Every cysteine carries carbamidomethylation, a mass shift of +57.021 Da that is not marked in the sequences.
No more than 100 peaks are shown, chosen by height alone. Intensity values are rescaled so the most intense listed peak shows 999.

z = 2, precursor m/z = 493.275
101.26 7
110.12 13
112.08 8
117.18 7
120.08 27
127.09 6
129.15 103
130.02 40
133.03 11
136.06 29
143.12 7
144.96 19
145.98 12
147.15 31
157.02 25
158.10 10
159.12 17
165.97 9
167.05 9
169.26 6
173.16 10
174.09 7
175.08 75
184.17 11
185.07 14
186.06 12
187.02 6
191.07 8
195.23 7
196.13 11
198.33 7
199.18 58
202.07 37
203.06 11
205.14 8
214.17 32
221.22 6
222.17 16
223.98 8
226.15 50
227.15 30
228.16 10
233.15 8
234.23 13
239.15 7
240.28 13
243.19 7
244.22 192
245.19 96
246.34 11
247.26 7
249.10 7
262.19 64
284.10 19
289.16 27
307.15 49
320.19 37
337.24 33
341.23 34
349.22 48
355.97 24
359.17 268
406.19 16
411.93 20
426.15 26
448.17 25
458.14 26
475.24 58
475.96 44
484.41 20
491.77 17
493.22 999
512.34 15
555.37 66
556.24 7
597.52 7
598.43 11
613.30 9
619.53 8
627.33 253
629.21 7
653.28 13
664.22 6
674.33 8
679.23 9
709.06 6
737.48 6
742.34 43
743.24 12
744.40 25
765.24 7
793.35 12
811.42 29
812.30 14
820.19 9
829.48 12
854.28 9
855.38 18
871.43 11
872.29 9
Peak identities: y1 +R at 175.08, y2 +S at 262.19, y3 +P at 359.17, b2 +LL at 227.15, b4 +ER at 512.34, b5 +D at 627.33, b7 +PS at 811.42, y1-H2O at 157.02, y3-H2O at 341.23, y5-NH3 at 613.30, y6-NH3 at 742.34, y7-NH3 at 855.38, b7-H2O at 793.35, a2 at 199.18, y6-NH3 iso1 at 743.24, b7 iso1 at 812.30
Putative peptide: LLERDPSR (confident, 99%)
Mods: none | Chemical formula: C41H72N14O14 | Backbone bonds with an ion: 5 of 7 | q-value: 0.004 | Measured neutral mass: 984.535 Da | Order taken from the database: E3-R4

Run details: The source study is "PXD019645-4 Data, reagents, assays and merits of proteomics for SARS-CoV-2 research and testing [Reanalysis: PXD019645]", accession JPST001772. Protease used: trypsin. MS used: Orbitrap Fusion Lumos. MS2 resolution: low (0.5 m/z tolerance).